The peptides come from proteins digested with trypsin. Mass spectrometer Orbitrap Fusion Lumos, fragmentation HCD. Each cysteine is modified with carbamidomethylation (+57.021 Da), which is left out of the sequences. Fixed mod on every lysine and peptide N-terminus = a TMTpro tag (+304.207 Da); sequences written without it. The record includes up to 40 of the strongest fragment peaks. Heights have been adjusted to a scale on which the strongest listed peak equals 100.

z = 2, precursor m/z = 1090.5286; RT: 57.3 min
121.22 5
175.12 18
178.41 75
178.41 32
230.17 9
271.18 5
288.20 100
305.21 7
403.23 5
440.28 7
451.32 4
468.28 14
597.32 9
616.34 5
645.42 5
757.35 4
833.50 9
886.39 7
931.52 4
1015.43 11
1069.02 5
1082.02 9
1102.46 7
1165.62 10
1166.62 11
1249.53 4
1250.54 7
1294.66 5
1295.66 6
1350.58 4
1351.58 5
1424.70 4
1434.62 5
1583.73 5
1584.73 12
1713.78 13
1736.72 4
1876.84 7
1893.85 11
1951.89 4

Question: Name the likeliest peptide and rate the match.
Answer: YECEESFTTLNVDIR [0.99]

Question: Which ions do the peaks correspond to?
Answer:
ion	m/z
y2	288.20
y1	175.12
b1	468.28
b5	1015.43
y10 isotope	1166.62
y10	1165.62
prec-NH3++	1082.02
b2	597.32
a1	440.28
whole tag	305.21
b6	1102.46
b4	886.39
y11 isotope	1295.66
y11	1294.66
y2-NH3	271.18
y13	1583.73
y5	616.34
b8 isotope	1351.58
y3	403.23
b3	757.35
b8	1350.58
y8	931.52
b7	1249.53

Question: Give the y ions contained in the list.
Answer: y1, y2, y3, y5, y8, y10, y11 and y13.

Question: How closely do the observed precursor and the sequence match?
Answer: Error in ppm: -0.1 (calculated m/z 1090.5287).

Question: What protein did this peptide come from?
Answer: Ubiquitin carboxyl-terminal hydrolase 9X (USP9X, Q93008), residues 1731 to 1745; it is shared, with other genes numbering 1.